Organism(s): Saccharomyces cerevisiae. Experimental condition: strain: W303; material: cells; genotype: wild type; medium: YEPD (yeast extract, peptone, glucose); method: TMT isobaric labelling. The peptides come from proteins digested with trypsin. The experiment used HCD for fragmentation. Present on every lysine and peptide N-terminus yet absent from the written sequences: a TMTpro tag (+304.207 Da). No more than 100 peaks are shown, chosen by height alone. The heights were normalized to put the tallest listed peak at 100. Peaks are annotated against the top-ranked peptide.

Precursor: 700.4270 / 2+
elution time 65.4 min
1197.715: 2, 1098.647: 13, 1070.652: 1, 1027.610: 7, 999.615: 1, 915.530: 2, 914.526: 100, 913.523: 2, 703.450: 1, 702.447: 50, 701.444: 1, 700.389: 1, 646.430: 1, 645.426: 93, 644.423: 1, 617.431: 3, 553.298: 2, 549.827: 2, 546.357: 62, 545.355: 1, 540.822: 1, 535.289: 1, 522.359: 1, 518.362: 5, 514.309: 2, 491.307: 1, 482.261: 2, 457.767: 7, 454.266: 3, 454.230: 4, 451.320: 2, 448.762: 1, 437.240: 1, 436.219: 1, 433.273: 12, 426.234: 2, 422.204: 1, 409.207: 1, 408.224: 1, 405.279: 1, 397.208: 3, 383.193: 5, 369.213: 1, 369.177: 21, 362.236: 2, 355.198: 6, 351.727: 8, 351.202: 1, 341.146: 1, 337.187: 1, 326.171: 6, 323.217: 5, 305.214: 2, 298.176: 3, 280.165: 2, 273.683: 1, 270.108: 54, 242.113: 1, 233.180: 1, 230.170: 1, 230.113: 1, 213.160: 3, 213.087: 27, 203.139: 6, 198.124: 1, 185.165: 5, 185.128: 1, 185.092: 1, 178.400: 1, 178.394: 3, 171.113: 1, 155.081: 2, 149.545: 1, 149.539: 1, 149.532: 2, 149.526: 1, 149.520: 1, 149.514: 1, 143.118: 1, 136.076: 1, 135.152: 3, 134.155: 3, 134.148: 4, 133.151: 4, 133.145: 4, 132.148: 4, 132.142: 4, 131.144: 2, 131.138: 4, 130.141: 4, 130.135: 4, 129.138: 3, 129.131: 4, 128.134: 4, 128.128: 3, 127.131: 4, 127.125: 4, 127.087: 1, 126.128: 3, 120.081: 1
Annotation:
m/z 126.13: tag reporter
m/z 127.09: internal-GP-28
m/z 127.13: tag reporter
m/z 127.13: tag reporter
m/z 128.13: tag reporter
m/z 128.13: tag reporter
m/z 129.13: tag reporter
m/z 129.14: tag reporter
m/z 130.14: tag reporter
m/z 130.14: tag reporter
m/z 131.14: tag reporter
m/z 131.14: tag reporter
m/z 132.14: tag reporter
m/z 132.15: tag reporter
m/z 133.15: tag reporter
m/z 133.15: tag reporter
m/z 134.15: tag reporter
m/z 134.16: tag reporter
m/z 135.15: tag reporter
m/z 143.12: internal-AV-28
m/z 155.08: internal-GP
m/z 171.11: internal-AV
m/z 185.09: internal-PD-28
m/z 185.13: y2-18
m/z 185.17: internal-IV-28
m/z 203.14: y2
m/z 213.09: internal-PD
m/z 213.16: internal-IV
m/z 270.11: internal-GPD
m/z 305.21: cleaved tag
m/z 326.17: internal-PDL
m/z 362.24: b1
m/z 369.18: internal-VGPD
m/z 383.19: internal-GPDL
m/z 397.21: internal-PDLA
m/z 405.28: a2
m/z 433.27: b2
m/z 518.36: a3
m/z 546.36: b3
m/z 617.43: a4
m/z 645.43: b4
m/z 646.43: b4 13C
m/z 702.45: b5
m/z 703.45: b5 13C
m/z 914.53: b7
m/z 915.53: b7 13C
m/z 999.62: a8
m/z 1027.61: b8
m/z 1070.65: a9
m/z 1098.65: b9
m/z 1197.72: b10
Shortlist:
1) GAIVGPDLAVLA: almost certain
Share of listed intensity explained: 87%
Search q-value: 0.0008
Protein match: Small ribosomal subunit protein eS6A (RPS6A, P0CX37)
Protein positions: 99-110
Organism: Saccharomyces cerevisiae
Precursor neutral mass: 1398.839 Da
Peptide ends: one end was not made by the enzyme
Residues the ladder does not order: P6-D7, L11-A12